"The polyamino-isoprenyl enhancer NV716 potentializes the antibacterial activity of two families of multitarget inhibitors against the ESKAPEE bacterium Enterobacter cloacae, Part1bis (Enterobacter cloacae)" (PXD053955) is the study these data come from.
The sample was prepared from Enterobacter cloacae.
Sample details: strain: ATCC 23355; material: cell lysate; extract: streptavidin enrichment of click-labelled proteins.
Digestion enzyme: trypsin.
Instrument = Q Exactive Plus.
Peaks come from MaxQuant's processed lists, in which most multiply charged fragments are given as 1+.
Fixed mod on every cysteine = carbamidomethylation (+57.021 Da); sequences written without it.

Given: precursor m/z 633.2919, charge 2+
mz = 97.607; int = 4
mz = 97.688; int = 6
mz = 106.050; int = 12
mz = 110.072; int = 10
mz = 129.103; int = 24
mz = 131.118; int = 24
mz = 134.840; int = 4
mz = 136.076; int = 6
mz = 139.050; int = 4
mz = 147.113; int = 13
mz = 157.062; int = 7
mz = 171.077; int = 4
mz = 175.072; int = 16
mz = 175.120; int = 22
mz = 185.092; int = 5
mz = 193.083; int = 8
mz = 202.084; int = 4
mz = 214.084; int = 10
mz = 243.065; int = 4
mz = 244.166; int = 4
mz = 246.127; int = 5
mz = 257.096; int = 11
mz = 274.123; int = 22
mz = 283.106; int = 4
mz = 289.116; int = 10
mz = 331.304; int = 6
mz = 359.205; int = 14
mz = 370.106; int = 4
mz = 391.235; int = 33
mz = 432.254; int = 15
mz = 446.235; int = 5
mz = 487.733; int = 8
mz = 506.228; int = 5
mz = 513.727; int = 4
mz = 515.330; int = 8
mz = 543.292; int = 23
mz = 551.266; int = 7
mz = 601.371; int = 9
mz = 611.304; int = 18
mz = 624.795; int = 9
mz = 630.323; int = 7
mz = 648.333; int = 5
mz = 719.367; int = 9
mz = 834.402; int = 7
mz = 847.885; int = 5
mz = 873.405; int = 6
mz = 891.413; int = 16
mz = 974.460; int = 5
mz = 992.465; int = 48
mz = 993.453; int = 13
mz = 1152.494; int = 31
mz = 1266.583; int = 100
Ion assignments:
* 147.113 = y1
* 432.254 = y3
* 648.333 = y5
* 719.367 = y6
* 834.402 = y7
* 891.413 = y8
* 992.465 = y9
* 1152.494 = y10
* 274.123 = b2
* 129.103 = y1-H2O
* 630.323 = y5-H2O
* 873.405 = y8-H2O
* 974.460 = y9-H2O
* 487.733 = y9-H2O 2+
* 246.127 = a2
Interpretation: LCTGDATDREK
Est. probability: 0.99
Modified residues: only the fixed ones
Elemental formula: C49H84N16O21S
Monoisotopic mass: 1264.5718 Da
Error: -2.0 ppm
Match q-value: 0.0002